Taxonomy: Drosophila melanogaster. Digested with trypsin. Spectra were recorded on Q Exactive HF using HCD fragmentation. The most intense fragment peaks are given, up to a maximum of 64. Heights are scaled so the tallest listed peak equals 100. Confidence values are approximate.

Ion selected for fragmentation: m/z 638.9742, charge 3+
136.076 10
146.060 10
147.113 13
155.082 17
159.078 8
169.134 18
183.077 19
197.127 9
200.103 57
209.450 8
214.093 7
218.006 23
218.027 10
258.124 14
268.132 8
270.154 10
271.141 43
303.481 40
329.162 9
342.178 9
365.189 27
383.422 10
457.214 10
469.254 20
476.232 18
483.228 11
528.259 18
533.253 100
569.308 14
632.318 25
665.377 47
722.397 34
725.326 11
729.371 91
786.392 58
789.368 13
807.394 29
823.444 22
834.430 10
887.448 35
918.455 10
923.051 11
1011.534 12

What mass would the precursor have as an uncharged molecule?
A neutral mass of 1913.901 Da follows from (m/z − 1.00728) × 3.

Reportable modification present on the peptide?
Yes, oxidation on M18.

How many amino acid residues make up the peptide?
20 amino acid residues.

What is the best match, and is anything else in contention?
AQAWATGGPSTTGPVGGM[Oxidation]PR [0.99]

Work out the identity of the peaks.
476.23 = y4, 533.25 = y5 +G, 632.32 = y6 +V, 729.37 = y7 +P, 365.19 = y7++, 786.39 = y8 +G, 887.45 = y9 +T, 200.10 = b2 +AQ, 271.14 = b3 +A, 457.21 = b4 +W, 528.26 = b5 +A, 469.25 = y5-CH4SO, 665.38 = y7-CH4SO, 722.40 = y8-CH4SO, 823.44 = y9-CH4SO, 183.08 = b2-NH3, 725.33 = b8-H2O, 155.08 = internal-GP, 159.08 = internal-TG, 169.13 = internal-PV-CO, 197.13 = internal-PV, 258.12 = internal-AW, 329.16 = internal-AWA